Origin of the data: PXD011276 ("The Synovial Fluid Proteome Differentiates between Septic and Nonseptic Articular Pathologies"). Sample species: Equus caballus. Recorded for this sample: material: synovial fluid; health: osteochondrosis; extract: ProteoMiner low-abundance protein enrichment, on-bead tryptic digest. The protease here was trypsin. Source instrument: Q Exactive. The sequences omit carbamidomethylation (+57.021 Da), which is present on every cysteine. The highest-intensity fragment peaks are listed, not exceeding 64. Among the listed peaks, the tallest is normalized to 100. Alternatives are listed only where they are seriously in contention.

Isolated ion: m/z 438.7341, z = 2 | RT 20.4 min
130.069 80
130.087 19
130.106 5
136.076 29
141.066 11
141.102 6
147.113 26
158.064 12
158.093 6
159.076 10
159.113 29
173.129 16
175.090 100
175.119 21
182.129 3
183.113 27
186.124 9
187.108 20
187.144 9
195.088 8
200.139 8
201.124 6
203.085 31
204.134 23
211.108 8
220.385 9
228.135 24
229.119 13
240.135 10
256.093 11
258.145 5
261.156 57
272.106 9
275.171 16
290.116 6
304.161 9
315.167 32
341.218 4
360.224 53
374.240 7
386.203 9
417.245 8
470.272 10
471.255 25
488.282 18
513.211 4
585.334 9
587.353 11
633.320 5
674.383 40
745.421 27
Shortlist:
1. MASVQVGGK, 0.99
PTMs: none | Chemical formula: C36H65N11O12S | Precursor error: +0.2 ppm | Explained intensity: 61% | Cleavages seen: 8 of 8 | Species: Equus caballus | Cleavage: one end was not made by the enzyme | Order not shown by the fragments: none
Fragment ions: 147.11 -> y1, 204.13 -> y2, 261.16 -> y3, 360.22 -> y4, 488.28 -> y5, 587.35 -> y6, 674.38 -> y7, 745.42 -> y8, 203.09 -> b2, 290.12 -> b3, 130.09 -> y1-NH3, 186.12 -> y2-H2O, 187.11 -> y2-NH3, 471.26 -> y5-NH3, 272.11 -> b3-H2O, 175.09 -> a2, 141.07 -> internal-AS-H2O, 159.08 -> internal-AS, 200.14 -> internal-VQ-CO, 228.14 -> internal-VQ, 240.14 -> internal-ASV-H2O, 258.15 -> internal-ASV, 315.17 -> internal-SVQ, 386.20 -> internal-ASVQ